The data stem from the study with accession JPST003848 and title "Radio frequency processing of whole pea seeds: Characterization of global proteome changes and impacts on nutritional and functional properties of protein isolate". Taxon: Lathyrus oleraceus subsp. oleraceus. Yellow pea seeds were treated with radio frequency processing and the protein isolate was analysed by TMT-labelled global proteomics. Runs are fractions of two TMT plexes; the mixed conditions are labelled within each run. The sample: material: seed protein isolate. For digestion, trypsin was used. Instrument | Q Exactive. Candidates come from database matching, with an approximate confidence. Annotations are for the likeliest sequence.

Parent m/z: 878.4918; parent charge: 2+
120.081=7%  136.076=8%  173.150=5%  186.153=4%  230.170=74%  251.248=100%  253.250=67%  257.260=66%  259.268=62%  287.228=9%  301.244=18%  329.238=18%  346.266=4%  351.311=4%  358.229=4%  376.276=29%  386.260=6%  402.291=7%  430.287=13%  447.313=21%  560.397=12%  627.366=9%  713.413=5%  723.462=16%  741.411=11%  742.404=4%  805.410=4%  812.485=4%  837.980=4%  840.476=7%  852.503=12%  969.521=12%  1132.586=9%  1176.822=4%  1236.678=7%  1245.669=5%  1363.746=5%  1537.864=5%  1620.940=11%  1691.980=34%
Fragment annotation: 376.28 is y1, 447.31 is y2, 560.40 is y3, 723.46 is y4, 852.50 is y5, 329.24 is b1, 430.29 is b2, 805.41 is b5, 1363.75 is y10-CH4SO, 627.37 is b4-CH4SO, 741.41 is b5-CH4SO, 840.48 is b6-CH4SO, 969.52 is b7-CH4SO, 1132.59 is b8-CH4SO, 1245.67 is b9-CH4SO, 301.24 is a1, 402.29 is a2, 136.08 is imm(Y), 230.17 is intact tag
Top hit: [+229.1629]-VTM[+15.9949]NNVEYLAK[+229.1629] [99%]
Molecular formula: C72[13C]8H132N16[15N]2O23S
Monoisotopic mass: 1754.9643 Da
Error: +2.7 ppm
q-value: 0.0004